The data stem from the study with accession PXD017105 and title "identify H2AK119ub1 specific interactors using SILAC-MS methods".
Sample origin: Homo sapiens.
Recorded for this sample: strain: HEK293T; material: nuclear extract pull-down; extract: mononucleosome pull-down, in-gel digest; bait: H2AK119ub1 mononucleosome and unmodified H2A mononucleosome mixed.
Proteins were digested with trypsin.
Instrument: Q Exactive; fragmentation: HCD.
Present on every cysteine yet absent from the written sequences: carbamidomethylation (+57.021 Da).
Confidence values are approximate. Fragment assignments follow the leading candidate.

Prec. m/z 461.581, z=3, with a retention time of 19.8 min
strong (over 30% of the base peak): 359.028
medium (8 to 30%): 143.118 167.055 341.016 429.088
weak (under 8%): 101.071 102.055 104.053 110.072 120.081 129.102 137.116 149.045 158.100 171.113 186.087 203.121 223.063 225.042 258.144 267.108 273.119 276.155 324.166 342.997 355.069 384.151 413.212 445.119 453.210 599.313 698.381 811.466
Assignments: 276.155 (y2) | 413.212 (y3) | 599.313 (y5) | 698.381 (y6) | 811.466 (y7) | 171.113 (b2) | 129.102 (y1-H2O) | 258.144 (y2-H2O) | 143.118 (a2) | 101.071 (imm(Q)) | 102.055 (imm(E)) | 110.072 (imm(H))
Peptide candidates:
#1 AVESGQLVSVHEK, confident, 99%
Modifications: none | Protein: rRNA-processing protein UTP23 homolog (UTP23, Q9BRU9) | Neutral mass: 1381.721 Da